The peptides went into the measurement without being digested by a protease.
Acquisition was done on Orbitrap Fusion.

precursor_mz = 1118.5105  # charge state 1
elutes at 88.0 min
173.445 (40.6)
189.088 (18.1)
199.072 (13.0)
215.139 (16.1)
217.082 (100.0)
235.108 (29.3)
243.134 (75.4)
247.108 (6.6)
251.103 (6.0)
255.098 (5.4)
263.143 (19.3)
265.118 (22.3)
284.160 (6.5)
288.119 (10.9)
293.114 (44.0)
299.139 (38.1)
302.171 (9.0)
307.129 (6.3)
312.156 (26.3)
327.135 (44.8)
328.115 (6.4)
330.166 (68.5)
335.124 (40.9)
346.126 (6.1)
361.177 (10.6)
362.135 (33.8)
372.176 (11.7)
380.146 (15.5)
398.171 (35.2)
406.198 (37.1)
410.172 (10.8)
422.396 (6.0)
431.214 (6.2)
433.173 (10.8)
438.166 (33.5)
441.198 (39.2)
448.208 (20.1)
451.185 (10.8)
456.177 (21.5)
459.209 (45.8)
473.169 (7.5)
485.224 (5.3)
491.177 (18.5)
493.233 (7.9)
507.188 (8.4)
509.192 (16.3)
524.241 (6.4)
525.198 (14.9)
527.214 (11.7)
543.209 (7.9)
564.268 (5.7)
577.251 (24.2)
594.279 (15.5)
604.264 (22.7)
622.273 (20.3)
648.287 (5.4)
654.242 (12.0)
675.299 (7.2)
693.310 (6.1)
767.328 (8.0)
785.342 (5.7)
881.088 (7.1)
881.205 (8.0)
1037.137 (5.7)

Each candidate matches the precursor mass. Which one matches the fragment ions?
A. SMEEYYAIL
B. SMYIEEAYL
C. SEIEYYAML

The answer is C.

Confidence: 99%
Explained peaks: 189.088 a2; 217.082 b2; 263.143 y2; 302.171 a3; 330.166 b3; 372.176 internal EIE; 398.171 internal YYA; 406.198 internal IEY; 431.214 a4; 438.166 internal EYY-H2O; 441.198 b4-H2O; 456.177 internal EYY; 459.209 b4; 527.214 internal EYYA; 594.279 a5; 604.264 b5-H2O; 622.273 b5; 767.328 b6-H2O; 785.342 b6